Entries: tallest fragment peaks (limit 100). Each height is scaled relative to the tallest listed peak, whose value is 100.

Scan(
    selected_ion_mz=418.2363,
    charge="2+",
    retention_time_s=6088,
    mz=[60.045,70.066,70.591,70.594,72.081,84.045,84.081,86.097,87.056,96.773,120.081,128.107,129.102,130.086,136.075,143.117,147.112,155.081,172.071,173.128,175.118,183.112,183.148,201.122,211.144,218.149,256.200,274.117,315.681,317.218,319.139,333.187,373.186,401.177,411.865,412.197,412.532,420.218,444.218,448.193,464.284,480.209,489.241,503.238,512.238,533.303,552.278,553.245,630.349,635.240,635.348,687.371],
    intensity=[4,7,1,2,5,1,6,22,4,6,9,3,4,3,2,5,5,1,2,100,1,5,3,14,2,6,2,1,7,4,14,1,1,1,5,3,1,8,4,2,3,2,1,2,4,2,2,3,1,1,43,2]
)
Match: SIGNFVAK
Reliability: 98%
Other candidates: none close
Mods: none; Formula: C38H62N10O11; Calculated monoisotopic mass: 834.4600 Da; Mass error: -2.3 ppm; Bonds covered: 5 of 7
Marked peaks: 147.112: y1 +K, 218.149: y2 +A, 317.218: y3 +V, 464.284: y4 +F, 635.348: y6 +GN, 201.122: b2 +SI, 129.102: y1-H2O, 130.086: y1-NH3, 183.112: b2-H2O, 60.045: a1, 173.128: a2, 172.071: internal GN, 319.139: internal GNF, 72.081: imm(V), 84.081: imm(K-NH3), 86.097: imm(L/I), 87.056: imm(N), 120.081: imm(F)

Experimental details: Conditions of this sample: organism: Synechococcus; treatment: cyanophage infection. The sample was digested using trypsin. Instrument: Q Exactive, HCD.